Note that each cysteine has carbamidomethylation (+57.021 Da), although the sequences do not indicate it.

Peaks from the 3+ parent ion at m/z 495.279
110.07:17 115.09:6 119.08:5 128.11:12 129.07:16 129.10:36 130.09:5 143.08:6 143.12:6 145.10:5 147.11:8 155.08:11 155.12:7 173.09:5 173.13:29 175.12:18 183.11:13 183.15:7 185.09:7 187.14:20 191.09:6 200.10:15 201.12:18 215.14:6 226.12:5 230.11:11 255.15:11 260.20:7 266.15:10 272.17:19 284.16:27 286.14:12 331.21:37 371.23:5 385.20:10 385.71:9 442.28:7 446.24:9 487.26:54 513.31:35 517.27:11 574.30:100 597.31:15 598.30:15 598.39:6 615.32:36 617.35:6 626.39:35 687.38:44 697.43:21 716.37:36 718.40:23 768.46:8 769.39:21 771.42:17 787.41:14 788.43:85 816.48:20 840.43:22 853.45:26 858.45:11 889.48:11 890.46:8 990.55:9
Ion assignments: {"175.12": "y(1) +R", "272.17": "y(2) +P", "487.26": "y(4) +TN", "615.32": "y(5) +Q", "716.37": "y(6) +T", "787.41": "y(7) +A", "858.45": "y(8) +A", "513.31": "b(5)", "626.39": "b(6) +I", "697.43": "b(7) +A", "768.46": "b(8) +A", "255.15": "y(2)-NH3", "597.31": "y(5)-H2O", "598.30": "y(5)-NH3", "769.39": "y(7)-H2O", "385.20": "y(7)-H2O++", "840.43": "y(8)-H2O", "155.12": "b(3)-H2O++", "598.39": "a(6)", "286.14": "internal VDA"}
Proposed peptide: KVVDAIAATQTNPR (99%)
Modifications: none
Molecular formula: C63H110N20O21
Calculated monoisotopic mass: 1482.8154 Da
Intensity explained: 35%
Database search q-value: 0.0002
Species: Streptomyces rimosus
Neutral mass: 1482.815 Da
Stretches of unproven order: K1-A5, T11-N12

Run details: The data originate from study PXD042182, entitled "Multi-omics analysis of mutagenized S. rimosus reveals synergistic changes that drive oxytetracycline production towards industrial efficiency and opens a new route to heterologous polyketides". Taxon: Streptomyces rimosus subsp. rimosus. Sample conditions: material: cells. Protease: trypsin. For these measurements the instrument was Q Exactive HF. Charge deconvolution was applied to those fragments whose charge was readable.